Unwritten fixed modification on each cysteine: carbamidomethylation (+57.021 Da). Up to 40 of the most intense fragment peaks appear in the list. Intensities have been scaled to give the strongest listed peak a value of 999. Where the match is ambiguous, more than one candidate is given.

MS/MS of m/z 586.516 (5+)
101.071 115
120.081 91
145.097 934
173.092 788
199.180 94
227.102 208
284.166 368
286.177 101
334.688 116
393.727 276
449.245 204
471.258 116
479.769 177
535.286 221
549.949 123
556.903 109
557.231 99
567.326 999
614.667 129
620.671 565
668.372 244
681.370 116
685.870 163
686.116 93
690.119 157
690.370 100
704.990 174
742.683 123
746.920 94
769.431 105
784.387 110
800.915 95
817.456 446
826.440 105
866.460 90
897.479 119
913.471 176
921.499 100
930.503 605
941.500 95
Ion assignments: y5 = 567.326, y5 2+ = 284.166, y6 +T = 668.372, y6 2+ = 334.688, y8 +SA = 826.440, y9 +S = 913.471, y15 2+ = 817.456, y17 2+ +PE = 930.503, y17 3+ = 620.671, b2 +TA = 173.092, b3 +L = 286.177, b9 = 941.500, b9 2+ = 471.258, b10 2+ +Q = 535.286, y17-H2O 2+ = 921.499, a2 = 145.097, internal PE = 227.102, immonium Q = 101.071, immonium F = 120.081
Leading candidate: TALGLKENNQPEPLHLFLSSATPVHSK (90%)
Modifications: none
Backbone bonds with an ion: 9 of 26
Observed mass: 2927.544 Da

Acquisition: Taxon: Homo sapiens. Digest: trypsin. For these spectra the fragmentation method was HCD.